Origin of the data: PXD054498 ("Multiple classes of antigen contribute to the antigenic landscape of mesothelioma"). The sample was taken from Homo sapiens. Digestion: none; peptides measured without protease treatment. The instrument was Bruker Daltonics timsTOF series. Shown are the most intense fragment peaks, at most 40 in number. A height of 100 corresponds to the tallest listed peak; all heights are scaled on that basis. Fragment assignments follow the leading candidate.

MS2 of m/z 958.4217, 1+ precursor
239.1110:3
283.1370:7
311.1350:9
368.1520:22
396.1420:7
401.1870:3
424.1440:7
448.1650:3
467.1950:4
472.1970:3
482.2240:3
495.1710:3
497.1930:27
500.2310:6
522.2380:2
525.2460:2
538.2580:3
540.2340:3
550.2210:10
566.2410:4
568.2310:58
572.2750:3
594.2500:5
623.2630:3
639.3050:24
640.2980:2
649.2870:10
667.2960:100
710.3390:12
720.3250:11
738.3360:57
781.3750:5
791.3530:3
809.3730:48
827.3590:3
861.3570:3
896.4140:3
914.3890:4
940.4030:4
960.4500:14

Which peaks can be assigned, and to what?
239.1110 b2
368.1520 b3
396.1420 internal-HEE
497.1930 b4
540.2340 a5
550.2210 b5-H2O
568.2310 b5
639.3050 a6
640.2980 a6 isotope
649.2870 b6-H2O
667.2960 b6
710.3390 a7
720.3250 y7
738.3360 b7
781.3750 a8
791.3530 b8-H2O
809.3730 b8
940.4030 parent-H2O

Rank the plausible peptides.
THEEAVAAM - 0.99

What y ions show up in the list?
y7.

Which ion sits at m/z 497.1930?
The peak at m/z 497.1930 comes from b4, that is, the first 4 residues (THEE), charge 1+.

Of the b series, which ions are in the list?
b2, b3, b4, b5, b6, b7 and b8.